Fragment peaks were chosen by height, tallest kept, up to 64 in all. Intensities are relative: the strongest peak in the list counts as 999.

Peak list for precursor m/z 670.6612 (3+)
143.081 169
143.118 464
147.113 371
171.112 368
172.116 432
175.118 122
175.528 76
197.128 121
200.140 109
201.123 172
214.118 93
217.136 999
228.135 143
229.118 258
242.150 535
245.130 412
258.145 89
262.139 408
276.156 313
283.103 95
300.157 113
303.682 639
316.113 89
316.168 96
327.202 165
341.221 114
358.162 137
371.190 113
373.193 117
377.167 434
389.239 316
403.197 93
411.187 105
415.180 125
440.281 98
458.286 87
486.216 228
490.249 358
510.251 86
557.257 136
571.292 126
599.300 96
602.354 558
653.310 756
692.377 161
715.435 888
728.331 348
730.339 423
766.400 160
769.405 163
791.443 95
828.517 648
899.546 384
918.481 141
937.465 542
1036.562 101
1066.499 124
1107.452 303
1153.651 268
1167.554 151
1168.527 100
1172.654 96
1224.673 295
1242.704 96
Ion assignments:
- y_1+ +K, 147.113
- y_2+ +D, 262.139
- y_3+ +D, 377.167
- y_4+ +I, 490.249
- y_5+ +Y, 653.310
- y_6+ +L, 766.400
- y_8+ +GN, 937.465
- y_9+ +E, 1066.499
- y_10+ +T, 1167.554
- b_2+ +MI, 245.130
- b_3+ +A, 316.168
- b_4+ +G, 373.193
- b_7+ +LED, 730.339
- a_2+, 217.136
- int. IAG, 242.150
- int. GLE, 300.157
- int. LED, 358.162
- int. AGLE, 371.190
- int. GLED, 415.180
Top hit: MIAGLEDITEGNLYIDDK
Est. probability: 99%
Other possibilities: nothing close
Modified residues: none; Elemental formula: C87H140N20O32S; Monoisotopic mass: 2008.9663 Da; Precursor mass error: -2.3 ppm; Matched intensity: 39%; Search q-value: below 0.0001; From protein: Sn-glycerol-3-phosphate ABC transporter ATP-binding protein UgpC (ugpC, A0AAX1K3J9); Residues: 50-67; Measured neutral mass: 2008.962 Da; Residues whose order the peaks leave open: M1-I2, L5-D7, G11-N12

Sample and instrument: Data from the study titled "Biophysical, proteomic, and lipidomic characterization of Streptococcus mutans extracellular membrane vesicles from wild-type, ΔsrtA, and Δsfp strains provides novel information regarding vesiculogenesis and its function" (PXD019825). Sample source (organism): Streptococcus mutans serotype C. Sample details: material: cytoplasmic membrane; medium: Terleckyj defined medium; genotype: wild type. For digestion, trypsin was used. Instrument used: Q Exactive HF.